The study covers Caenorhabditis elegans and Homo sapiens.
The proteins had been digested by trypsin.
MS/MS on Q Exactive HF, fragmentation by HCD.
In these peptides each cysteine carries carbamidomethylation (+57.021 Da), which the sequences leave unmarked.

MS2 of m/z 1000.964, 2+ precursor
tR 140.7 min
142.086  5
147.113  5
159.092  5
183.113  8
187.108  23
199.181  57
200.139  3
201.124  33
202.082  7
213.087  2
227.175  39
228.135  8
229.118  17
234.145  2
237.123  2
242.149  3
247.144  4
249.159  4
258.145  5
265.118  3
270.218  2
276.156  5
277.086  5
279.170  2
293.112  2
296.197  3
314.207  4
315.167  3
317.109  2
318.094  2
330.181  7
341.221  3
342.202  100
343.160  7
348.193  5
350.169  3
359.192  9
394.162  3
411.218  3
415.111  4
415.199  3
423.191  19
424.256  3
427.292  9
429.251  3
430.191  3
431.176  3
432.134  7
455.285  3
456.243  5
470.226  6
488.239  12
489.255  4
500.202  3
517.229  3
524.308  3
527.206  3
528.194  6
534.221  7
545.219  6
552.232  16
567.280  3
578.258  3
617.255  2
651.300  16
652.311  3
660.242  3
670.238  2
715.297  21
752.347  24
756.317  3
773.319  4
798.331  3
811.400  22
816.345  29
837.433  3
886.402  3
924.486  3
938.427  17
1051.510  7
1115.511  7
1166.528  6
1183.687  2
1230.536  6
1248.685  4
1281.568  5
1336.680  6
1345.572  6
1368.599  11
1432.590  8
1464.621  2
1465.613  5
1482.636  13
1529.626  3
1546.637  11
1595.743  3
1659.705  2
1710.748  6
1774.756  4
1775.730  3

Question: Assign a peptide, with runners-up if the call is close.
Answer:
  ILDINSDDLWTYEM(ox)EK	0.99

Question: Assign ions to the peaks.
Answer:
147.113 → y1+
159.092 → immonium W
199.181 → a2+
200.139 → IN-CO internal
201.124 → LD-CO internal
202.082 → NS internal
227.175 → b2+
228.135 → IN internal
229.118 → LD internal
237.123 → TY-CO internal
258.145 → y2-H2O+
265.118 → TY internal
276.156 → y2+
277.086 → EM(ox) internal
293.112 → YE internal
314.207 → a3+
315.167 → INS internal
317.109 → NSD internal
318.094 → SDD internal
342.202 → b3+
343.160 → DIN internal
359.192 → y3-CH4SO+
394.162 → TYE internal
415.199 → DLW internal
423.191 → y3+
427.292 → a4+
430.191 → DINS internal
431.176 → SDDL internal
432.134 → NSDD internal
455.285 → b4+
456.243 → LDIN internal
488.239 → y4-CH4SO+
534.221 → y4-H2O+
552.232 → y4+
651.300 → y5-CH4SO+
715.297 → y5+
752.347 → y6-CH4SO+
798.331 → y6-H2O+
816.345 → y6+
886.402 → b8+
938.427 → y7-CH4SO+
1051.510 → y8-CH4SO+
1115.511 → y8+
1230.536 → y9+
1281.568 → y10-CH4SO+
1345.572 → y10+
1368.599 → y11-CH4SO+
1432.590 → y11+
1482.636 → y12-CH4SO+
1529.626 → y12-NH3+
1546.637 → y12+
1659.705 → y13+
1710.748 → y14-CH4SO+
1774.756 → y14+

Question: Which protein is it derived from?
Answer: Aminopeptidase-like protein AC3.5 (AC3.5, Q17405, Caenorhabditis elegans), residues 532 to 547.

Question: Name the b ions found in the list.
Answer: b2, b3, b4 and b8.

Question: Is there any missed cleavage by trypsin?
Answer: No site was missed.

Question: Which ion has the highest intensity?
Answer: At m/z 342.202 the ion is b3+, which denotes the first 3 residues (ILD), charge 1+.